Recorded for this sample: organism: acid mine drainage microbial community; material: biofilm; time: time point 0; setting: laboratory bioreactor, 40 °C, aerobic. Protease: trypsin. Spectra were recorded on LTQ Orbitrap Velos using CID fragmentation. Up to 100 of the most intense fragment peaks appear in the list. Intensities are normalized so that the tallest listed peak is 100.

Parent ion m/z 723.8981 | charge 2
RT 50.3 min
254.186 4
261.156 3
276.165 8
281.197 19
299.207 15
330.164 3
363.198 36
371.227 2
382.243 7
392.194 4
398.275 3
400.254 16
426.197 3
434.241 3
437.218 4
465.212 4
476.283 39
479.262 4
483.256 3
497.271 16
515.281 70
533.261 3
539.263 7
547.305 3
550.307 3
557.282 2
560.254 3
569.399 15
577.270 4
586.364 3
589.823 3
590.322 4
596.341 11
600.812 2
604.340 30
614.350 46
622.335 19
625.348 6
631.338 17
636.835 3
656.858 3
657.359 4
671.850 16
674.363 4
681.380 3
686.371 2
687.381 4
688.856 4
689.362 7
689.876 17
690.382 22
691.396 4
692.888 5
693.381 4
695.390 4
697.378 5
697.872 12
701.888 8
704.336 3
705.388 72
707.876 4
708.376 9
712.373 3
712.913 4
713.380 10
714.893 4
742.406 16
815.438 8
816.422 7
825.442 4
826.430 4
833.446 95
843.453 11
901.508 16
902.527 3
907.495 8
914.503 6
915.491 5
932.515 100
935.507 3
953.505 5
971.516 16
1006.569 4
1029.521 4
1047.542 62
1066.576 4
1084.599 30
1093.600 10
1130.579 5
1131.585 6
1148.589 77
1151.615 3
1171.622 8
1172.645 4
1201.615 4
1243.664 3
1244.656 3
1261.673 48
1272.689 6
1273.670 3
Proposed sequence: GKLTDVQTQLSTR
Confidence: 99%
Theoretical neutral mass: 1445.7838 Da | Mass error: -1.5 ppm | Matched intensity: 75% | Bond coverage: 12 of 12 | Specificity: one end was not made by the enzyme
Ions assigned: 276.165 y2 +TR | 363.198 y3 +S | 476.283 y4 +L | 604.340 y5 +Q | 705.388 y6 +T | 833.446 y7 +Q | 932.515 y8 +V | 1047.542 y9 +D | 1148.589 y10 +T | 1261.673 y11 +L | 631.338 y11 2+ | 695.390 y12 2+ +K | 299.207 b3 +GKL | 400.254 b4 +T | 515.281 b5 +D | 614.350 b6 +V | 742.406 b7 +Q | 843.453 b8 +T | 971.516 b9 +Q | 1084.599 b10 +L | 1171.622 b11 +S | 1272.689 b12 +T | 687.381 y6-H2O | 815.438 y7-H2O | 816.422 y7-NH3 | 914.503 y8-H2O | 915.491 y8-NH3 | 1130.579 y10-H2O | 1243.664 y11-H2O | 1244.656 y11-NH3 | 622.335 y11-H2O 2+ | 281.197 b3-H2O | 382.243 b4-H2O | 497.271 b5-H2O | 596.341 b6-H2O | 825.442 b8-H2O | 826.430 b8-NH3 | 953.505 b9-H2O | 714.893 precursor-H2O 2+ | 330.164 LTD internal | 1131.585 y10-H2O isotope